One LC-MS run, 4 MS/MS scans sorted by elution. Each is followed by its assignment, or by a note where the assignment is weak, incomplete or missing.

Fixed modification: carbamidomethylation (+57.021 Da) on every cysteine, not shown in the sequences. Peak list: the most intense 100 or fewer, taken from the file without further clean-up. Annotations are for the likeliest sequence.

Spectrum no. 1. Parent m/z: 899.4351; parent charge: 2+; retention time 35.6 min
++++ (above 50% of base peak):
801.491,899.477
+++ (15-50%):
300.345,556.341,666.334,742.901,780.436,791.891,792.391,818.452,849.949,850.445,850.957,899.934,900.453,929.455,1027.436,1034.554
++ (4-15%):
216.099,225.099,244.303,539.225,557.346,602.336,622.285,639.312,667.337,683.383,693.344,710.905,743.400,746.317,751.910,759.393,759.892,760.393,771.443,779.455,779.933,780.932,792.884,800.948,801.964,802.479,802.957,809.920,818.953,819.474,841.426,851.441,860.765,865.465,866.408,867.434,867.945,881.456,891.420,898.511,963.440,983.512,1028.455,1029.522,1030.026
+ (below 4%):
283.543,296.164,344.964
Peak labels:
666.33 y6
1027.44 y9 +PPS[+79.9663]
791.89 y14^2+
216.10 b2 +TN
639.31 b6
771.44 b7 +K[+4.0251]
602.34 y6-CH4SO
929.46 y9-H3PO4
963.44 y9-CH4SO
742.90 y14-H3PO4^2+
759.89 y14-CH4SO^2+
622.29 b6-NH3
1034.55 b10-H3PO4
850.45 prec-H3PO4^2+
867.43 prec-CH4SO^2+
296.16 PPT internal
556.34 PPTQK[+4.0251] internal
557.35 PPTQK[+4.0251] internal iso1
667.34 y6 iso1
743.40 y14-H3PO4^2+ iso1
760.39 y14-CH4SO^2+ iso1
792.39 y14^2+ iso1
Peptide matches:
* TNPPTQK[+4.0251]PPS[+79.9663]PPM[+15.9949]SGR[+6.0201] - likely, 70%
* another sequence or form - long shot, 30%

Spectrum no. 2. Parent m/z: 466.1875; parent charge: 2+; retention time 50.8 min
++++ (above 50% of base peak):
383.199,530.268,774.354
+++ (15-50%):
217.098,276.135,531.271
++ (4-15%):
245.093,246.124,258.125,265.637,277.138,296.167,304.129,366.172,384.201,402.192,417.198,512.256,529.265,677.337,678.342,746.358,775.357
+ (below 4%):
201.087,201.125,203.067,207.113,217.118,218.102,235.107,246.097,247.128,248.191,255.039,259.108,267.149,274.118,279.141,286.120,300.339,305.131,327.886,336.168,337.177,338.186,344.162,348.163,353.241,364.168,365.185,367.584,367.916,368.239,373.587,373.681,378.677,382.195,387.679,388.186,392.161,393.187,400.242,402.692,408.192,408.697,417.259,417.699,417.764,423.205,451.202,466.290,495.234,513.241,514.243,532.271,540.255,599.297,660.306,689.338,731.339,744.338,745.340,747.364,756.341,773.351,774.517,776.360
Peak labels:
296.17 y2 +DR[+6.0201]
383.20 y3 +S
530.27 y4 +F
265.64 y4^2+
677.34 y5 +F
255.04 b2 +SS[+79.9663]
279.14 y2-NH3
365.19 y3-H2O
366.17 y3-NH3
512.26 y4-H2O
513.24 y4-NH3
660.31 y5-NH3
746.36 y6-H3PO4
373.68 y6-H3PO4^2+
304.13 b3-H3PO4
451.20 b4-H3PO4
417.20 prec-H3PO4^2+
203.07 SD internal
207.11 FS-CO internal
217.10 FS-H2O internal
235.11 FS internal
218.10 FS-H2O internal iso1
305.13 b3-H3PO4 iso1
384.20 y3 iso1
417.70 prec-H3PO4^2+ iso1
514.24 y4-NH3 iso1
531.27 y4 iso1
532.27 y4 iso2
678.34 y5 iso1
747.36 y6-H3PO4 iso1
Peptide matches:
* SS[+79.9663]FFSDR[+6.0201] - very likely, 95%

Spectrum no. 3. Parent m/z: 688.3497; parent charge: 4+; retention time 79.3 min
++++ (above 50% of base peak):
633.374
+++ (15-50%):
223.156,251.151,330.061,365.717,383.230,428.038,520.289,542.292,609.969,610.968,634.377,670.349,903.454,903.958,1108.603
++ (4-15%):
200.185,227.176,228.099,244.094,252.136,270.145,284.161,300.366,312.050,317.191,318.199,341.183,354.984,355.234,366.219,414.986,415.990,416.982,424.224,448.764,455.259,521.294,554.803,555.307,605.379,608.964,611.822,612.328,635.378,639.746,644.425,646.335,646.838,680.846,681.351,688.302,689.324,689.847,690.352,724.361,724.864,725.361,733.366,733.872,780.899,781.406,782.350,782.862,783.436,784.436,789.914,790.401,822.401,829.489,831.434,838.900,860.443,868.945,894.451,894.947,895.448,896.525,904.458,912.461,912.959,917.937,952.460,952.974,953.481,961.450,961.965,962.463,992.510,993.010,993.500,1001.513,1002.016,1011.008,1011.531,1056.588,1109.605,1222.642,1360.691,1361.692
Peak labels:
318.20 y2 +HR[+6.0201]
455.26 y3 +H
542.29 y4 +S
670.35 y5 +Q
783.44 y6 +L
896.53 y7 +L
448.76 y7^2+
1108.60 y9 +PD
554.80 y9^2+
1222.64 y10 +N
611.82 y10^2+
782.35 y13^2+ +SSS[+79.9663]
838.90 y14^2+ +L
917.94 y16^2+ +GT
961.45 y17^2+ +S
251.15 b2 +HI
520.29 b5 +PTA
633.37 b6 +L
317.19 b6^2+
365.72 b7^2+ +P
829.49 b8 +V
646.34 y11-H3PO4^2+
733.37 y13-H3PO4^2+
789.91 y14-H3PO4^2+
868.95 y16-H3PO4^2+
912.46 y17-H3PO4^2+
1056.59 b11-H2O
223.16 a2
605.38 a6
227.18 LL internal
252.14 PTA-H2O internal
270.15 PTA internal
284.16 PVS internal
341.18 PVSG internal
355.23 LLQ internal
383.23 IPTA internal
366.22 b7^2+ iso1
521.29 b5 iso1
555.31 y9^2+ iso1
612.33 y10^2+ iso1
634.38 b6 iso1
635.38 b6 iso2
646.84 y11-H3PO4^2+ iso1
733.87 y13-H3PO4^2+ iso1
784.44 y6 iso1
912.96 y17-H3PO4^2+ iso1
1109.61 y9 iso1
Peptide matches:
* HIPTALPVSGTLSSS[+79.9663]NPDLLQSHHR[+6.0201] - very likely, 85%
* HIPTALPVSGTLS[+79.9663]SSNPDLLQSHHR[+6.0201] - long shot, 5%
* HIPTALPVSGTLSS[+79.9663]SNPDLLQSHHR[+6.0201] - long shot, 5%
The doubt is over which residue is modified.

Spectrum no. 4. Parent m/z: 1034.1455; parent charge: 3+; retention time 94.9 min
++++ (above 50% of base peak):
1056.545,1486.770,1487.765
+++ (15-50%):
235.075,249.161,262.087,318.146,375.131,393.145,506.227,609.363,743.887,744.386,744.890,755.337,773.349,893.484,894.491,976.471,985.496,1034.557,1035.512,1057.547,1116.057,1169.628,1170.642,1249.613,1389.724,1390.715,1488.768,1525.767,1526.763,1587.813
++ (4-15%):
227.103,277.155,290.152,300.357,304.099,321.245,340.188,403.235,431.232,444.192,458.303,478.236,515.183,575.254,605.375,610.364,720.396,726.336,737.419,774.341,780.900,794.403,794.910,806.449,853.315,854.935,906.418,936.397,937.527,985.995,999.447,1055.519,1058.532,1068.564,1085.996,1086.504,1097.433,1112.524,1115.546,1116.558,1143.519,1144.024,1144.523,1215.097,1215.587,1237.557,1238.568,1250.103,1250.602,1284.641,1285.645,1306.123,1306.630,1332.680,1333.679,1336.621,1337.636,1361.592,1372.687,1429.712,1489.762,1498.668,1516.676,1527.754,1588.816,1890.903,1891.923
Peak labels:
321.25 y3 +AVK[+4.0251]
458.30 y4 +H
605.38 y5 +F
806.45 y7 +SN
893.48 y8 +S
1056.55 y9 +Y
1169.63 y10 +I
1389.72 y12 +GY
1486.77 y13 +P
743.89 y13^2+
1587.81 y14 +T
1115.55 y20^2+
235.08 b2 +M[+15.9949]S
393.15 b4 +SA
506.23 b5 +I
1097.43 b10
1372.69 y12-NH3
304.10 b3-H2O
375.13 b4-H2O
575.25 b6-H3PO4
773.35 b8-H3PO4
853.32 b8-H2O
999.45 b10-H3PO4
1112.52 b11-H3PO4
1516.68 b15-H3PO4
478.24 a5
227.10 PE internal
249.16 YI-CO internal
277.16 YI internal
318.15 PGY internal
340.19 PEI internal
431.23 PGYI internal
744.39 y13^2+ iso1
744.89 y13^2+ iso2
894.49 y8 iso1
1057.55 y9 iso1
1116.06 y20^2+ iso1
1116.56 y20^2+ iso2
1390.72 y12 iso1
1487.77 y13 iso1
1488.77 y13 iso2
1489.76 y13 iso3
1588.82 y14 iso1
Peptide matches:
* M[+15.9949]SSAIS[+79.9663]PTPEISSETPGYIYSSNFHAVK[+4.0251] - likely, 75%
* M[+15.9949]SSAISPT[+79.9663]PEISSETPGYIYSSNFHAVK[+4.0251] - long shot, 20%
The doubt is over which residue is modified.

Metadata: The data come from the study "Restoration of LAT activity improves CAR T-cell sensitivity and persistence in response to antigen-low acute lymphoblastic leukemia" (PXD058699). Organism of origin: Homo sapiens. Recorded for this sample: strain: Jurkat (CD22BBz CAR clone) co-incubated with NALM6; material: cells; time: 15 min co-incubation; extract: phosphopeptides (TiO2 and Fe-NTA enrichment); fraction: high pH fraction 11. Proteins were digested with trypsin. Note that the data were acquired on Q Exactive HF-X with HCD fragmentation.